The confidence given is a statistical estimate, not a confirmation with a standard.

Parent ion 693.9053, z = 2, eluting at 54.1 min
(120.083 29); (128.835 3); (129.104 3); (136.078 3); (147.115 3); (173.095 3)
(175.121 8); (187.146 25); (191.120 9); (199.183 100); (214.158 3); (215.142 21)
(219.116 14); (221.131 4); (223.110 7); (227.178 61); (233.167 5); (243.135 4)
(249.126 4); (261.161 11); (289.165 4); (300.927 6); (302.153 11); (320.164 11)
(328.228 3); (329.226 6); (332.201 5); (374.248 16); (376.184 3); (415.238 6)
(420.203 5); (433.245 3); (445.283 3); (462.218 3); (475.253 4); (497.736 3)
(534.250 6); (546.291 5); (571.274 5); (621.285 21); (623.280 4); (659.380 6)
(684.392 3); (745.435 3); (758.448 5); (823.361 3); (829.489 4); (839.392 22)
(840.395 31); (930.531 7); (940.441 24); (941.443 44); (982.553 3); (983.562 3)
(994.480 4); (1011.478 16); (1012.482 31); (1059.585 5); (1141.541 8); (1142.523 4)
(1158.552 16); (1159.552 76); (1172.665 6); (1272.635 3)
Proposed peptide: TLLETAVIAVDNK (very likely)
Modifications: none; Formula: C61H107N15O21; Bonds covered: 11 of 12; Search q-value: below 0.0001; Protein match: Ribosomal silencing factor RsfS (rsfS, A0AB35FXC9); Position in protein: 9-21; Taxon: Leuconostoc gelidum; Order not fixed by the main ion series: T1-L2
Ions assigned: y1-H2O (129.104), y1 (147.115), a2 (187.146), b2 (215.142), y2 (261.161), b3 (328.228), y3 (376.184), y8++ (415.238), y4 (475.253), y5 (546.291), y6 (659.380), y7 (758.448), y8 (829.489), y9 (930.531), y10 (1059.585), y11 (1172.665)
Apparently also in the isolation window: IIFATFASNMNR (2+), giving y1 (175.121), b2 (227.178), y2 (289.165), b3 (374.248), b4 (445.283), y4 (534.250), y5 (621.285), y7 (839.392), y8 (940.441), y9 (1011.478), y10 (1158.552)

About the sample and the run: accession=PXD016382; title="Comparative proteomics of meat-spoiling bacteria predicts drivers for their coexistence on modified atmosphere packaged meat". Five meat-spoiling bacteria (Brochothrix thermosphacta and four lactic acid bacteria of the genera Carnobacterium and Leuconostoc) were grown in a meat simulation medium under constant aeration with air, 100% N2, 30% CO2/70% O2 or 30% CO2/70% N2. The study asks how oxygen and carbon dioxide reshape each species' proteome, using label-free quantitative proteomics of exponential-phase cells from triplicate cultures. Sample conditions: material: bacterial cells; medium: meat simulation medium; time: exponential growth phase. The digest was prepared with trypsin. Instrument used: Q Exactive HF-X. Fragmentation used: HCD.